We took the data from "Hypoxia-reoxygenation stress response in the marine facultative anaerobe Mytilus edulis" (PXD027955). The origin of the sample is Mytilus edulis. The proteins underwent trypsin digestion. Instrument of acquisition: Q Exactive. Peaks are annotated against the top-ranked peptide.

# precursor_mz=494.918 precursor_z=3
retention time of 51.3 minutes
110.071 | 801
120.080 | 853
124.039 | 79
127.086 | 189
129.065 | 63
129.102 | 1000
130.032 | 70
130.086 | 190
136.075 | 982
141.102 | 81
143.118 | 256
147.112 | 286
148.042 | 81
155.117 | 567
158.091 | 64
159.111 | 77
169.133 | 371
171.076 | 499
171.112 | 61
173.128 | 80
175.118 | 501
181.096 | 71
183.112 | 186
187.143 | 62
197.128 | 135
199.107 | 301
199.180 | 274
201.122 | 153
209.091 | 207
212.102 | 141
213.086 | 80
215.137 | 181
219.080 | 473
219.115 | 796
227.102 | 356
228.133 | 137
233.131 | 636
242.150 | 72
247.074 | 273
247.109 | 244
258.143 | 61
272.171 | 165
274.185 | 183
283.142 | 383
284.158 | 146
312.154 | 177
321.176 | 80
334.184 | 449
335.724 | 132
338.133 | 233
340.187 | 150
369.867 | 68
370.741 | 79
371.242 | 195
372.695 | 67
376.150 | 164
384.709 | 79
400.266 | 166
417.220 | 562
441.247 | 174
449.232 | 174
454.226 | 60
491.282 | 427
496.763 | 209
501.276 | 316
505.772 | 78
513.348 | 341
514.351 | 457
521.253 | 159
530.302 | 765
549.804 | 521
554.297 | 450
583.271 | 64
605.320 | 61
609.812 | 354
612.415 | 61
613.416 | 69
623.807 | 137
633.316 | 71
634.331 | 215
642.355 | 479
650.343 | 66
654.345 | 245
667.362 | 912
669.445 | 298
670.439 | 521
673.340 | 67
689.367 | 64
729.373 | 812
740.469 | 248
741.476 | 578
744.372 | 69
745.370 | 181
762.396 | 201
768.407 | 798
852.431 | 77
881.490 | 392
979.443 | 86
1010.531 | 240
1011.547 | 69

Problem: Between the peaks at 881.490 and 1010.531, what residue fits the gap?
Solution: The match is glutamate (E): gap 129.041, residue mass 129.043.

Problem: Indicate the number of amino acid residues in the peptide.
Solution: Peptide length = 12 residues.

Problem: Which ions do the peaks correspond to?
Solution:
- y5, 667.36
- imm H, 110.07
- y6, 768.41
- a2, 219.12
- y4, 530.30
- y3, 417.22
- y1, 175.12
- y9++, 554.30
- y5++, 334.18
- y7, 881.49
- y10-H2O++, 609.81
- b2, 247.11
- y8, 1010.53
- y8-H2O++, 496.76
- b2-CH4SO, 183.11
- b3-CH4SO, 312.15
- y7++, 441.25
- b3, 376.15
- int(PEL), 340.19
- y6++, 384.71
- y8++, 505.77
- y9+++, 369.87
- y5-NH3, 650.34
- y1-NH3, 158.09

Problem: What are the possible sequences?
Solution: M[Oxidation]VEPELTHLNQR
Match confidence: 0.99
Competing matches: n/a